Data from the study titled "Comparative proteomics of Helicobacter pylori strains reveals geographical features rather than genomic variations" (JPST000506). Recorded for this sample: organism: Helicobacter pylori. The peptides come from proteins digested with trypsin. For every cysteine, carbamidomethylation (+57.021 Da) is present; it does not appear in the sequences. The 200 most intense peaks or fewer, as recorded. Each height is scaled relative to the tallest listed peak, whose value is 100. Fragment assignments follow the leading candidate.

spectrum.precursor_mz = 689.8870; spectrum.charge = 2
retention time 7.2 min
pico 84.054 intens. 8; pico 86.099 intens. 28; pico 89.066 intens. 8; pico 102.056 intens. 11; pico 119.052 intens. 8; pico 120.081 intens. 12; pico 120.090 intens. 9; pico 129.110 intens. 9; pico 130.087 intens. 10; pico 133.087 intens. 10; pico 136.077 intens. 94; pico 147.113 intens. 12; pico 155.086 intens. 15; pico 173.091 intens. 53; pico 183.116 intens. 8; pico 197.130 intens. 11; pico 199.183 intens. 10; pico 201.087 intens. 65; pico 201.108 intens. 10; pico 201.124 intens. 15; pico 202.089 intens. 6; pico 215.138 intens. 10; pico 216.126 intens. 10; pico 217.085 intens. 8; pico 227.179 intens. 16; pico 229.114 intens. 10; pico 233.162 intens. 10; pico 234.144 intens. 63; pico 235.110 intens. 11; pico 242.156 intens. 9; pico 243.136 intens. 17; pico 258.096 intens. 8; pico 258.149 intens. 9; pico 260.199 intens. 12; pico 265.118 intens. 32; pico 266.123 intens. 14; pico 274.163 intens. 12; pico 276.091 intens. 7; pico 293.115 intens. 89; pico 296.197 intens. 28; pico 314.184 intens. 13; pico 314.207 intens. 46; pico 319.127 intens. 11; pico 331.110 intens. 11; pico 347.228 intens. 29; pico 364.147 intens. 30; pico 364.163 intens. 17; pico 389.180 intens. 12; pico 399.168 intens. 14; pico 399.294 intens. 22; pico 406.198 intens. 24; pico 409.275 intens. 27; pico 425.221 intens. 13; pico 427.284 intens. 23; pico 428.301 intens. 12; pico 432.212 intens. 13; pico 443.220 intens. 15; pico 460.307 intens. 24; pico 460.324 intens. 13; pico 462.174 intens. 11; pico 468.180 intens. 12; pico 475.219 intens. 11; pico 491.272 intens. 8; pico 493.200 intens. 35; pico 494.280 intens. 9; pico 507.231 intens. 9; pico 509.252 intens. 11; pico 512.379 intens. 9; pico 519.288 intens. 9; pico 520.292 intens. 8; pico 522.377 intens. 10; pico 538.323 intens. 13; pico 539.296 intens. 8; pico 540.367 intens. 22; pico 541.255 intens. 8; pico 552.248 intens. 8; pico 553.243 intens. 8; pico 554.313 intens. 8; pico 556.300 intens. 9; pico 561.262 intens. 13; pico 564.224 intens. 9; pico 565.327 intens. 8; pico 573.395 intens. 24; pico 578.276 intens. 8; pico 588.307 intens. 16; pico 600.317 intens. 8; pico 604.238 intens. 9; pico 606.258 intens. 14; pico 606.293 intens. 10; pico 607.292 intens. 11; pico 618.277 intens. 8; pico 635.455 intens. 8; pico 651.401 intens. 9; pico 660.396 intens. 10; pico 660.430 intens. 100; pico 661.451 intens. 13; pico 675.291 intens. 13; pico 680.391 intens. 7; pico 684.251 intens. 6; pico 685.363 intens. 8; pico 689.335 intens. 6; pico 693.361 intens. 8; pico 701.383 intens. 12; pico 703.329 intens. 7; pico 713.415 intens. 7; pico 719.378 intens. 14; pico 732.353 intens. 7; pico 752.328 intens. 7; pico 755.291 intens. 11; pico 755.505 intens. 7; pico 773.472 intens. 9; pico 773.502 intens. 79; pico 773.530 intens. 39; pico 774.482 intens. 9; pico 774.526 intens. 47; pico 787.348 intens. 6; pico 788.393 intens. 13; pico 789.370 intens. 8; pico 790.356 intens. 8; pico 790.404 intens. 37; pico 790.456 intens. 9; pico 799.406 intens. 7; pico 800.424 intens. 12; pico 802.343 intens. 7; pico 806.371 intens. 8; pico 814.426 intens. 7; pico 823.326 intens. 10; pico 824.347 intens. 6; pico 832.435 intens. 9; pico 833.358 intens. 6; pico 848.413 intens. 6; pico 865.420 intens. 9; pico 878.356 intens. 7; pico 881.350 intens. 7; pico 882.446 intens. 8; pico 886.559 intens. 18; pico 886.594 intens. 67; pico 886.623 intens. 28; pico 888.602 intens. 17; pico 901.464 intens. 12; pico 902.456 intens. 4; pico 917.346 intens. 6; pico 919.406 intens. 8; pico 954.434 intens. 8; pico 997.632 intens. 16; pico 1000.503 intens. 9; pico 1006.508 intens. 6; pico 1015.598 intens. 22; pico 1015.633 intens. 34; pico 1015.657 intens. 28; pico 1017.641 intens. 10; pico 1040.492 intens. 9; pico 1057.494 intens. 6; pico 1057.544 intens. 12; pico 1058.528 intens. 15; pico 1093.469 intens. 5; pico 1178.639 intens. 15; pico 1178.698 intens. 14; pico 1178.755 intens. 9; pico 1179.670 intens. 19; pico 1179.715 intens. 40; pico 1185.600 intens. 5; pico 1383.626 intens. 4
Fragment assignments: 147.113: y1 +K, 234.144: y2 +S, 347.228: y3 +I, 460.307: y4 +L, 573.395: y5 +L, 660.430: y6 +S, 773.502: y7 +L, 886.594: y8 +I, 1015.633: y9 +E, 1178.698: y10 +Y, 201.087: b2 +AE, 364.147: b3 +Y, 493.200: b4 +E, 130.087: y1-17, 755.505: y7-18, 997.632: y9-18, 788.393: b7-18, 901.464: b8-18, 173.091: a2, 296.197: internal ILS-18, 314.207: internal ILS, 406.198: internal YEI, 86.099: imm. L/I, 102.056: imm. E, 136.077: imm. Y, 202.089: b2+i
Interpretation: AEYEILSLLISK (very high, 99%)
Modifications: none
Formula: C64H107N13O20
Theoretical neutral mass: 1377.7755 Da
Error: -11.7 ppm
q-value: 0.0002
Protein match: Transcriptional regulatory protein ArsR (arsR, O24973)
Location: 155-166
Species: Helicobacter pylori
Precursor neutral mass: 1377.759 Da